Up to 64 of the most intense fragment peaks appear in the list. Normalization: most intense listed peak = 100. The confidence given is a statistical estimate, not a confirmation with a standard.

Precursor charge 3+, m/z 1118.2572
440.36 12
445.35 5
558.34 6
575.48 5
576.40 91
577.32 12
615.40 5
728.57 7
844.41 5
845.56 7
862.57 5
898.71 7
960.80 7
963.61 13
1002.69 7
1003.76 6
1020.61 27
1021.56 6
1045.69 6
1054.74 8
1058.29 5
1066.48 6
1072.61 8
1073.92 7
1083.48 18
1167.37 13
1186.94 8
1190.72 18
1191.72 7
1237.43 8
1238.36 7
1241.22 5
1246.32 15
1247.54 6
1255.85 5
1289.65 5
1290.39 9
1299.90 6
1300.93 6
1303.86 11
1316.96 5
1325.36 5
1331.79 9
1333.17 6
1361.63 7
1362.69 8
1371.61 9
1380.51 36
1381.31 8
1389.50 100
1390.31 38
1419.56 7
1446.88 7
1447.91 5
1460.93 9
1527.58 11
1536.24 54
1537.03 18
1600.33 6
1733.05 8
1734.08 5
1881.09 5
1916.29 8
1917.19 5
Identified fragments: 576.40 [y5], 963.61 [y9], 1020.61 [y10], 1190.72 [y12], 1303.86 [y13], 1246.32 [y24^2], 1289.65 [y25^2], 1333.17 [y26^2], 1419.56 [y28^2], 862.57 [b9], 1072.61 [b11], 1299.90 [b13], 1446.88 [b14], 1733.05 [b17], 1167.37 [b23^2], 1325.36 [b27^2], 1389.50 [b28^2], 1536.24 [b31^2], 1002.69 [y10-H2O], 1237.43 [y24-H2O^2], 1460.93 [y29-H2O^2], 844.41 [b9-H2O], 1054.74 [b11-H2O], 1380.51 [b28-H2O^2], 1186.94 [b24-H2O^2 or b12], 577.32 [y5 M+1], 1021.56 [y10 M+1], 1191.72 [y12 M+1], 1300.93 [b13 M+1], 1447.91 [b14 M+1], 1734.08 [b17 M+1]
Rank 1: STLITDGSSPINLFNTAFGLLGLGSDGQPPVQK(+8) - 90%
Mods: a heavy SILAC label on K33
Formula: C143[13C]6H238N36[15N]2O49
Precursor mass error: +1.7 ppm
Explained intensity: 65%
Cleavages seen: 15 of 32
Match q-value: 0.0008
Neutral mass: 3351.750 Da

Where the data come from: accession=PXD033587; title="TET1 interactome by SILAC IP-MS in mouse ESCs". The analysed material came from Mus musculus. The sample: material: embryonic stem cells; silac mix: empty vector IP (light) vs Tet1 FLAG IP (heavy). The sample was digested using trypsin. MS/MS on LTQ Orbitrap Velos, fragmentation by CID. Expect fragment mass errors of up to 0.5 m/z.